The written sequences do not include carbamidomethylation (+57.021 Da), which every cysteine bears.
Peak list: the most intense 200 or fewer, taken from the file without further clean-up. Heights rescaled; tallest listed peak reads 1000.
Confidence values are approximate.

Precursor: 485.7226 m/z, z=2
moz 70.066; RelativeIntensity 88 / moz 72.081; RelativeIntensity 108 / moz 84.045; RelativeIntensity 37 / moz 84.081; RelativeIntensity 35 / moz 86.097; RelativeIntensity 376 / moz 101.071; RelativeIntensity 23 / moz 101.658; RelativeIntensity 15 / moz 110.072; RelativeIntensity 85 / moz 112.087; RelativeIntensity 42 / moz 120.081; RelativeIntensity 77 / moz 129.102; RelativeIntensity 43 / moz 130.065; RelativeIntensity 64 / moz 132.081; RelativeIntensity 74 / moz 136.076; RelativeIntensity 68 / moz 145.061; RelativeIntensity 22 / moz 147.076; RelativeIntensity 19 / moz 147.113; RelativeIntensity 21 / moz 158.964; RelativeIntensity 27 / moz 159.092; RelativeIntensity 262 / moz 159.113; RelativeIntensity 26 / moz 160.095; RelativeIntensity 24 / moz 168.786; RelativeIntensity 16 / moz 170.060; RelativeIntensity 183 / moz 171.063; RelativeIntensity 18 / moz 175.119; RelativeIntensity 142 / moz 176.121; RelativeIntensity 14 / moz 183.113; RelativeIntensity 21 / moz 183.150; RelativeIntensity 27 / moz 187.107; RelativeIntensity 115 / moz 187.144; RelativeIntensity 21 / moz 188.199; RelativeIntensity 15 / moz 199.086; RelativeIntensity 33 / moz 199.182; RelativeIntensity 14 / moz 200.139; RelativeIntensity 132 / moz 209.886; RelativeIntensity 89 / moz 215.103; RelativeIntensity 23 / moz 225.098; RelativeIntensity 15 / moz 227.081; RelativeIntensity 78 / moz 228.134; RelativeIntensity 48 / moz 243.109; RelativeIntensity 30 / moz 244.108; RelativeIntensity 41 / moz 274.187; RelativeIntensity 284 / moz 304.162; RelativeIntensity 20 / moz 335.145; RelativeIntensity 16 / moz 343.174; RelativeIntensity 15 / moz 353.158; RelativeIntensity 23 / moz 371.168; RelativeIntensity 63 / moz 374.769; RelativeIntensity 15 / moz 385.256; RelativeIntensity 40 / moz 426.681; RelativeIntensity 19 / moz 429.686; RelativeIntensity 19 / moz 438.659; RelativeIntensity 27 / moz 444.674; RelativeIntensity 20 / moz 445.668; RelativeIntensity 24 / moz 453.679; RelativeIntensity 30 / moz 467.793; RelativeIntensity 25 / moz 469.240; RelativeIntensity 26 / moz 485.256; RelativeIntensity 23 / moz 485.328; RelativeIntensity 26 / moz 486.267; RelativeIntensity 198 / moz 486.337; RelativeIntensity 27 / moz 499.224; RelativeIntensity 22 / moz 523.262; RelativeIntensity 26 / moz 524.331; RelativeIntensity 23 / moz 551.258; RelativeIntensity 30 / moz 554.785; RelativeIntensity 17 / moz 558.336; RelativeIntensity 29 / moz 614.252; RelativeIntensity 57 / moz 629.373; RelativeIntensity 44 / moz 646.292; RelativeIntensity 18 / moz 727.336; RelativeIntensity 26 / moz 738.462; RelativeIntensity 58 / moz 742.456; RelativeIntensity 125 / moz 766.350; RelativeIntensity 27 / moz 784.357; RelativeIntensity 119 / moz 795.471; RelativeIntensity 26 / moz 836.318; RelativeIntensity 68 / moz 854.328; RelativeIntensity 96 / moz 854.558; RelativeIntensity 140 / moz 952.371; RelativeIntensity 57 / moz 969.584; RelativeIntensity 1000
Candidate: WGLDQHSQ
Conf.: 99%
Alternatives: n/a
Calculated monoisotopic mass: 969.4304 Da
Error: +0.2 ppm
Intensity explained: 22%
Bond coverage: 6 of 7
Protein: ABC uptake transporter, permease protein (NVIE_024170, A0A060HU95)
Neutral mass: 969.431 Da
Residues whose order the peaks leave open: H6-S7
Matched peaks: imm. Q-NH3 = 84.045, imm. L/I = 86.097, imm. Q = 101.071, imm. H = 110.072, y1 = 147.076, imm. W = 159.092, imm. W isotope = 160.095, b2 = 244.108, y3-H2O = 353.158, y3 = 371.168, y4 = 499.224, y5 = 614.252, y6 = 727.336, y7-H2O = 766.350, y7 = 784.357

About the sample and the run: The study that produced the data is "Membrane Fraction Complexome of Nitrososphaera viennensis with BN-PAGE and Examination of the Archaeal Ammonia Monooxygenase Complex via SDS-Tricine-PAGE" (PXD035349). The sample was taken from Nitrososphaera viennensis EN76. Sample details: strain: EN76; material: membrane fraction; medium: freshwater medium with ammonium chloride and pyruvate; setting: continuous bioreactor culture; extract: n-dodecyl-beta-D-maltoside solubilised membrane proteins, gel bands. The peptides result from digestion with trypsin. Acquired on Q Exactive HF. Fragment m/z values are singly charged equivalents where a charge could be assigned, and as recorded otherwise.